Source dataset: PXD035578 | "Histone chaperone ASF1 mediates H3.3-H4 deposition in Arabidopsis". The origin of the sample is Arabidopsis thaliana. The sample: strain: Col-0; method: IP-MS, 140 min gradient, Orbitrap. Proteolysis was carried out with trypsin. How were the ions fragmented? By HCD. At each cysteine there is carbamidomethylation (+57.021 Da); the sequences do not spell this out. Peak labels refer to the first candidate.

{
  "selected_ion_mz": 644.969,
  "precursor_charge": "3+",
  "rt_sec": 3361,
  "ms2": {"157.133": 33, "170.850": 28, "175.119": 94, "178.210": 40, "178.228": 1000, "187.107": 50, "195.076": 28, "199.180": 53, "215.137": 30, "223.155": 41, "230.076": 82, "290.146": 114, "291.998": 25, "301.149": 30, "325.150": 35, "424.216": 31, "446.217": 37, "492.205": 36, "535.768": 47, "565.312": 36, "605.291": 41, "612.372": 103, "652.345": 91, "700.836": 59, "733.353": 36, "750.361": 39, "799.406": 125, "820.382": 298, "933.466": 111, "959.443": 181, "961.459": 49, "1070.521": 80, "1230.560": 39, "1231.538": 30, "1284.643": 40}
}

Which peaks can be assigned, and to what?
175.119  y1 +R
290.146  y2 +D
492.205  y4 +SD
605.291  y5 +L
733.353  y6 +Q
820.382  y7 +S
933.466  y8 +I
1070.521  y9 +H
535.768  y9^2
1230.560  y10 +C
700.836  y12^2 +GL
750.361  y13^2 +V

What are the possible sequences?
QTGM(ox)VGLCHISQLSDDR, probability 99%

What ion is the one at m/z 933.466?
That peak, m/z 933.466, is y8: the last 8 residues (ISQLSDDR), charge 1+.

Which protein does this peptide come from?
rRNA biogenesis protein RRP5 (RRP5, F4J8K6), residues 1480 to 1496; the same sequence is also encoded elsewhere (other genes: 4).